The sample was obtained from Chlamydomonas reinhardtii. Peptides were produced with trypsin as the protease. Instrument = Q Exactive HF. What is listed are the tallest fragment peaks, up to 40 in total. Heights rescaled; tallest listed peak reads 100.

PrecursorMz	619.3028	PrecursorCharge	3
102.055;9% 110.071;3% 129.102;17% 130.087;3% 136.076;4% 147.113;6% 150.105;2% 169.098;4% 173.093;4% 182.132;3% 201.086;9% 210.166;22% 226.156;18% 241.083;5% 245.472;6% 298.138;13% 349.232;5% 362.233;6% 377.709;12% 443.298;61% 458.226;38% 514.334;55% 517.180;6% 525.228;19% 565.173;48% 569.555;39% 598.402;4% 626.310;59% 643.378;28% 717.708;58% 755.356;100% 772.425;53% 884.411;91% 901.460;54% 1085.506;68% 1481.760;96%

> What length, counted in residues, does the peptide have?
Number of residues: 17.

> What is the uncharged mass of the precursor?
Subtract 1.00728 from the m/z and multiply the result by 3: 1854.887 Da.

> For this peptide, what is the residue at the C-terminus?
It is lysine (K).

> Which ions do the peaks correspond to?
y(1) +K 147.113, y(4) +PKA 443.298, y(5) +A 514.334, y(6) +E 643.378, y(7) +E 772.425, y(8) +E 901.460, b(4) 458.226, b(6) +PA 626.310, b(7) +E 755.356, b(8) +E 884.411, y(1)-H2O 129.102, y(1)-NH3 130.087, y(7)-H2O²⁺ 377.709, b(2)-H2O 182.132, internal PA 169.098, internal AE-CO 173.093, internal AE 201.086, internal PK 226.156, internal EPA 298.138, immonium E 102.055

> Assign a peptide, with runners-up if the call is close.
KAEEPAEEAEEEAPKAK
Conf.: 99%
Other possibilities: nothing close

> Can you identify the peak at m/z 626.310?
The identity of the m/z 626.310 peak is b(6): the first 6 residues (KAEEPA), charge 1+.

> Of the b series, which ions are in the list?
b4, b6, b7 and b8.

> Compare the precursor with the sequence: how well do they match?
The error is +1.0 ppm relative to the theoretical m/z of 619.3022.

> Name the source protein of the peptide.
Nop domain-containing protein (CHLRE_10g441400v5, A0A2K3DAI9), residues 455 to 471.